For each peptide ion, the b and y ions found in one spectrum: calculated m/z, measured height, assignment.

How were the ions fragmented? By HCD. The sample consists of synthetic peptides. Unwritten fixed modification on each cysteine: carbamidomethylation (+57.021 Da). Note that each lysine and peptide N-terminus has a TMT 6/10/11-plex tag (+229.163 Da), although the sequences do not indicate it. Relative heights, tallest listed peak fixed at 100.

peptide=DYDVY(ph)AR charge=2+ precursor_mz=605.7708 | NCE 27
175.119:50 <y1>, 246.156:4 <y2>, 345.197:38 <b1>, 489.186:7 <y3>, 508.260:11 <b2>, 588.254:96 <y4>, 623.287:100 <b3>, 703.281:13 <y5>, 722.356:25 <b4>, 866.344:22 <y6>
965.385:20 <b5>, 1036.423:23 <b6>

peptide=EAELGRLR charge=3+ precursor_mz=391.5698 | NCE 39
175.119:56 <y1>, 222.656:2 <y3(2+)>, 251.166:7 <y4(2+)>, 288.203:21 <y2>, 307.708:83 <y5(2+)>, 359.213:57 <b1>, 372.230:6 <y6(2+)>, 407.748:47 <y7(2+)>, 430.250:97 <b2>, 443.253:17 <b6(2+)>
501.326:7 <y4>, 559.292:100 <b3>, 614.410:4 <y5>, 672.377:4 <b4>, 729.398:4 <b5>, 743.452:2 <y6>, 814.489:6 <y7>

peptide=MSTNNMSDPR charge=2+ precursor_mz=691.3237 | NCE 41
175.119:29 <y1>, 272.172:100 <y2>, 361.211:8 <b1>, 448.243:6 <b2>, 549.290:4 <b3>, 663.333:7 <b4>, 777.376:10 <b5>, 908.417:4 <b6>, 995.449:3 <b7>, 1110.476:12 <b8>

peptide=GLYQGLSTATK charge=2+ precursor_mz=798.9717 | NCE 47
287.192:100 <b1>, 376.276:27 <y1>, 400.276:70 <b2>, 477.323:15 <y2>, 548.361:10 <y3>, 563.339:29 <b3>, 649.408:4 <y4>, 691.398:20 <b4>, 736.440:6 <y5>, 748.419:19 <b5>
849.524:1 <y6>, 861.503:5 <b6>, 906.546:2 <y7>, 948.535:2 <b7>

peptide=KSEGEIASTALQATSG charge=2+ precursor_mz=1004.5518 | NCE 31
163.071:4 <y2>, 264.119:3 <y3>, 335.156:2 <y4>, 463.215:7 <y5>, 576.299:3 <y6>, 587.428:4 <b1>, 630.864:11 <b8(2+)>, 647.336:1 <y7>, 674.460:1 <b2>, 681.387:25 <b9(2+)>
716.906:78 <b10(2+)>, 773.448:69 <b11(2+)>, 803.503:4 <b3>, 837.477:100 <b12(2+)>, 860.524:1 <b4>, 872.996:62 <b13(2+)>, 923.520:25 <b14(2+)>, 967.036:5 <b15(2+)>, 989.567:9 <b5>, 1102.651:11 <b6>
1173.688:15 <b7>, 1260.720:9 <b8>, 1361.768:9 <b9>, 1432.805:15 <b10>, 1545.889:15 <b11>, 1673.947:3 <b12>, 1744.984:1 <b13>

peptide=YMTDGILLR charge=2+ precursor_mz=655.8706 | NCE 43
175.119:100 <y1>, 288.203:11 <y2>, 393.234:37 <b1>, 394.237:4 <y7(2+)>, 401.287:7 <y3>, 514.371:2 <y4>, 524.274:17 <b2>, 571.393:91 <y5>, 625.322:7 <b3>, 686.420:5 <y6>
740.349:31 <b4>, 787.467:5 <y7>, 797.370:56 <b5>, 910.454:18 <b6>, 918.508:7 <y8>, 1023.538:5 <b7>

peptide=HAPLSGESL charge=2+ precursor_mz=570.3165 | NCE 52
110.071:3 <imm H>, 132.102:22 <y1>, 219.134:14 <y2>, 367.229:91 <b1>, 438.266:100 <b2>, 535.319:2 <b3>, 648.403:2 <b4>

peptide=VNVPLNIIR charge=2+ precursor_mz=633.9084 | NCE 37
175.119:72 <y1>, 288.203:9 <y2>, 329.239:37 <b1>, 401.287:5 <y3>, 443.282:62 <b2>, 542.350:100 <b3>, 628.414:3 <y5>, 639.403:3 <b4>, 725.467:65 <y6>, 752.487:30 <b5>
824.535:18 <y7>, 866.530:78 <b6>, 938.578:75 <y8>, 979.614:27 <b7>, 1092.698:18 <b8>

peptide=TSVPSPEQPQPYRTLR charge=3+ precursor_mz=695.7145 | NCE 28
175.119:32 <y1>, 288.203:2 <y2>, 331.218:11 <b1>, 389.251:3 <y3>, 403.238:6 <y6(2+)>, 418.250:9 <b2>, 515.793:15 <y8(2+)>, 517.318:40 <b3>, 579.823:100 <y9(2+)>, 692.870:6 <y11(2+)>
701.403:29 <b5>, 784.913:31 <y13(2+)>, 805.468:3 <y6>, 834.447:8 <y14(2+)>, 848.946:4 <b13(2+)>, 877.963:14 <y15(2+)>, 899.470:7 <b14(2+)>, 927.498:35 <b7>, 956.012:26 <b15(2+)>, 1030.579:5 <y8>
1055.557:9 <b8>

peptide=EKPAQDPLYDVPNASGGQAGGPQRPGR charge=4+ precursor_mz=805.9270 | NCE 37
175.119:4 <y1>, 329.193:11 <y3>, 358.739:6 <b2(2+)>, 384.217:1 <y7(2+)>, 407.265:1 <b3(2+)>, 442.784:5 <b4(2+)>, 448.246:1 <y9(2+)>, 502.922:1 <y16(3+)>, 506.813:9 <b5(2+)>, 540.786:1 <y11(2+)>
564.327:100 <b6(2+)>, 569.297:2 <y12(2+)>, 612.853:9 <b7(2+)>, 613.353:4 <y5>, 648.332:4 <y14(2+)>, 669.395:14 <b8(2+)>, 705.353:5 <y15(2+)>, 716.471:5 <b2>, 750.927:3 <b9(2+)>, 753.880:42 <y16(2+)>
803.414:37 <y17(2+)>, 808.440:35 <b10(2+)>, 824.449:1 <y8>, 857.974:6 <b11(2+)>, 860.927:8 <y18(2+)>, 884.561:1 <b4>, 942.459:9 <y19(2+)>, 954.832:1 <y26(3+)>, 999.001:3 <y20(2+)>, 1012.619:2 <b5>
1016.196:1 <b26(3+)>, 1023.544:3 <y10>, 1047.527:35 <y21(2+)>, 1105.041:1 <y22(2+)>, 1127.646:7 <b6>, 1253.115:2 <y25(2+)>, 1506.752:2 <y16>, 1615.873:1 <b10>

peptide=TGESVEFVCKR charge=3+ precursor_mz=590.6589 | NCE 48
175.119:79 <y1>, 266.692:4 <y2(2+)>, 331.218:28 <b1>, 346.707:4 <y3(2+)>, 388.239:30 <b2>, 396.242:5 <y4(2+)>, 469.776:14 <y5(2+)>, 517.282:84 <b3>, 532.377:5 <y2>, 534.297:3 <y6(2+)>
604.314:100 <b4>, 627.347:2 <y8(2+)>, 692.407:7 <y3>, 703.382:35 <b5>, 720.379:3 <y10(2+)>, 791.476:5 <y4>, 832.425:48 <b6>, 938.544:8 <y5>, 979.493:10 <b7>, 1067.587:7 <y6>
1078.562:3 <b8>, 1253.687:3 <y8>, 1439.751:3 <y10>

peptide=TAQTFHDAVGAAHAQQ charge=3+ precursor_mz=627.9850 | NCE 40
147.076:15 <y1>, 275.135:5 <y2>, 331.218:8 <b1>, 346.172:2 <y3>, 402.255:16 <b2>, 458.248:18 <b6(2+)>, 483.231:9 <y4>, 484.233:2 <y10(2+)>, 515.761:100 <b7(2+)>, 530.314:30 <b3>
551.280:55 <b8(2+)>, 554.268:3 <y5>, 600.814:16 <b9(2+)>, 629.325:33 <b10(2+)>, 631.361:37 <b4>, 664.843:18 <b11(2+)>, 682.327:3 <y7>, 700.362:8 <b12(2+)>, 778.430:25 <b5>, 781.395:1 <y8>
852.432:1 <y9>, 915.489:2 <b6>, 967.459:1 <y10>, 1030.516:3 <b7>, 1101.553:1 <b8>, 1328.680:1 <b11>